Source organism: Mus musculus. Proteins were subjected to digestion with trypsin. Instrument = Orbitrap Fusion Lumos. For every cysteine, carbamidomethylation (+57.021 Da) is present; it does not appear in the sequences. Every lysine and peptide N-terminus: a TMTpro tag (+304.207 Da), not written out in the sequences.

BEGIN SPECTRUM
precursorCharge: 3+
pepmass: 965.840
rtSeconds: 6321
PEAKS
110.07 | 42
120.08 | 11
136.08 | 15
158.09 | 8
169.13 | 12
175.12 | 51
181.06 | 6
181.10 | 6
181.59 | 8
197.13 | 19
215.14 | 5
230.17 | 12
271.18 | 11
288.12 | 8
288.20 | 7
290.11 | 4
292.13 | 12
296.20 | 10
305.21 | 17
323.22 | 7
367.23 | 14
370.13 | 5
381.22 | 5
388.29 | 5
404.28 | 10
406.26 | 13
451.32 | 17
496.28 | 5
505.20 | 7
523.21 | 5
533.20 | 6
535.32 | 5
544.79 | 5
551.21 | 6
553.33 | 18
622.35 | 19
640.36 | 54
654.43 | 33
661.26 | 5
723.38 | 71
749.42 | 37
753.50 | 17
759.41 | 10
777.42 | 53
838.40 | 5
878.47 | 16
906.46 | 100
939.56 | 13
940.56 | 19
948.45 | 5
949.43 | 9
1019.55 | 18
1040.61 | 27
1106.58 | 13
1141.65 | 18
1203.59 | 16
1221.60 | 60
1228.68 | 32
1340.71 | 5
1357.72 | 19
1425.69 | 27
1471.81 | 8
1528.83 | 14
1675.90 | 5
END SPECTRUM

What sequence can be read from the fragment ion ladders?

A precursor at m/z 965.840 with charge 3+ means a neutral mass of 2894.498 Da.

Series: y; read from: C-terminus; start: water plus a proton (19.018):
y1 175.12: +156.10 = R
y2 288.20: +113.08 = L/I
y 654.43: +366.23 = a gap, left open
y 753.50: +99.07 = V
y 939.56: +186.06 = a gap consistent with W, or A + D, or E + G
y 1040.61: +101.05 = T
y 1141.65: +101.04 = T
y 1228.68: +87.03 = S
y 1357.72: +129.04 = E
Remaining mass between the last y ion and MH+: 1537.79 = a gap, left open

b ions in order from the N-terminus, measured from a proton (1.007):
b1 406.26: +405.25 = T with the terminal +304.21
b2 553.33: +147.07 = F
b3 640.36: +87.03 = S
b4 777.42: +137.06 = H
b5 906.46: +129.04 = E
b6 1019.55: +113.09 = L/I
b7 1106.58: +87.03 = S
b8 1221.60: +115.02 = D
b10 1425.69: +204.09 = a gap consistent with F + G

Joining the ladders at b 1425.69 and y 1357.72: 113.10 = L/I

Putting the steps together: TFSHELSD<204.09>LESTT<186.06>V<366.23>LR. This is not a full sequence. Mass does not tell L from I, so L stands for either.

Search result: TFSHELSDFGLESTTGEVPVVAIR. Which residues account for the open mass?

The gap of 204.09 is FG, calculated 204.090.
The gap of 186.06 is GE, calculated 186.064.
The gap of 366.23 is PVVA, calculated 366.227.
Its calculated mass is 2894.499 Da, and the precursor gives 2894.498.

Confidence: 0.99
Assignments: 175.12 y1 +R | 288.20 y2 +I | 654.43 y6 | 753.50 y7 +V | 939.56 y9 +GE | 1040.61 y10 +T | 1141.65 y11 +T | 1228.68 y12 +S | 1357.72 y13 +E | 406.26 b1 +T | 553.33 b2 +F | 640.36 b3 +S | 777.42 b4 +H | 906.46 b5 +E | 1019.55 b6 +L | 1106.58 b7 +S | 1221.60 b8 +D | 1425.69 b10 +FG | 158.09 y1-NH3 | 271.18 y2-NH3 | 1340.71 y13-NH3 | 535.32 b2-H2O | 622.35 b3-H2O | 759.41 b4-H2O | 544.79 b7-H2O++ | 1203.59 b8-H2O | 749.42 a4 | 878.47 a5 | 169.13 int VP-CO | 197.13 int VP | 288.12 int TGE | 296.20 int VPV | 367.23 int PVVA | 110.07 Imm-H | 120.08 Imm-F | 305.21 intact tag